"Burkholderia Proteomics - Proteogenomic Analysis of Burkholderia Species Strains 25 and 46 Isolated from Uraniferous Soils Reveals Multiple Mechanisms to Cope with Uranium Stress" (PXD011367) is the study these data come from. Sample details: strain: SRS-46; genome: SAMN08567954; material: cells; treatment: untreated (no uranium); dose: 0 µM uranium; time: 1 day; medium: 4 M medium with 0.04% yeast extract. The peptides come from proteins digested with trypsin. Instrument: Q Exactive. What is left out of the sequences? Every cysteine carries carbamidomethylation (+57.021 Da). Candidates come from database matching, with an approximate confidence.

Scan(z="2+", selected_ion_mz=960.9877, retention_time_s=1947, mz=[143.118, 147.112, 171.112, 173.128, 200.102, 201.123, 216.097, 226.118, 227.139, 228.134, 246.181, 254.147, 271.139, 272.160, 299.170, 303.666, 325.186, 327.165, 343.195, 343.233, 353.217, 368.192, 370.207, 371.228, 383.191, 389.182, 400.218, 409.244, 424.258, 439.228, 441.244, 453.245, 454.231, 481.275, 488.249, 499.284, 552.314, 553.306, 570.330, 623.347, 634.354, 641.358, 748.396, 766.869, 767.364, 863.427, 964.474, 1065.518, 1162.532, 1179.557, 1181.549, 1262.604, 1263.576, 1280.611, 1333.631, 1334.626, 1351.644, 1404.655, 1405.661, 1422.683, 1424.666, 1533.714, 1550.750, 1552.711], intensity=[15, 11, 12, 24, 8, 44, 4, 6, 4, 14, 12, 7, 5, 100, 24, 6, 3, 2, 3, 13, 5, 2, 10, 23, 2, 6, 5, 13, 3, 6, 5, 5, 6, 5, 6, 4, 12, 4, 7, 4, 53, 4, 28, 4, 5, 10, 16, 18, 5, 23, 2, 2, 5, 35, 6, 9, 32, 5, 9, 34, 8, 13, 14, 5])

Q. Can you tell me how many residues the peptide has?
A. It contains 18 residues.

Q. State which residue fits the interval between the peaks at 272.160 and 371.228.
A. The gap comes to 99.068. The residue that fits is valine (V), residue mass 99.068.

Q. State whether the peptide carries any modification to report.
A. No modifications to list.

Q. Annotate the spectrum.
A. 147.11 -> y1 +K | 246.18 -> y2 +V | 409.24 -> y3 +Y | 634.35 -> y5 +PQ | 748.40 -> y6 +N | 863.43 -> y7 +D | 964.47 -> y8 +T | 1065.52 -> y9 +T | 1179.56 -> y10 +N | 1280.61 -> y11 +T | 1351.64 -> y12 +A | 1422.68 -> y13 +A | 1550.75 -> y14 +Q | 201.12 -> b2 +SI | 272.16 -> b3 +A | 371.23 -> b4 +V | 499.28 -> b5 +Q | 570.33 -> b6 +A | 641.36 -> b7 +A | 1162.53 -> y10-NH3 | 1262.60 -> y11-H2O | 1263.58 -> y11-NH3 | 1333.63 -> y12-H2O | 1334.63 -> y12-NH3 | 1404.66 -> y13-H2O | 1405.66 -> y13-NH3 | 1533.71 -> y14-NH3 | 766.87 -> y14-H2O++ | 767.36 -> y14-NH3++ | 254.15 -> b3-H2O | 353.22 -> b4-H2O | 481.28 -> b5-H2O | 552.31 -> b6-H2O | 623.35 -> b7-H2O | 173.13 -> a2 | 343.23 -> a4 | 143.12 -> int(AV-CO) | 171.11 -> int(AV) | 200.10 -> int(QA) | 216.10 -> int(TN) | 226.12 -> int(PQ) | 228.13 -> int(VQ) | 271.14 -> int(QAA) | 299.17 -> int(AVQ) | 370.21 -> int(AVQA) | 389.18 -> int(PQY) | 488.25 -> int(PQYV)

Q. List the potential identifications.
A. SIAVQAATNTTDNPQYVK
Posterior probability: 99%

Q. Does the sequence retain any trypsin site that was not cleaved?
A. No site was missed.

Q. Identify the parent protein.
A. Uncharacterized protein (WJ68_12340, A0A118RCC2, Burkholderia ubonensis), residues 61 to 78.

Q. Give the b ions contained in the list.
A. b2, b3, b4, b5, b6 and b7.

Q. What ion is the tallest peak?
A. The ion b3 gives the peak at m/z 272.160; it corresponds to the first 3 residues (SIA), charge 1+.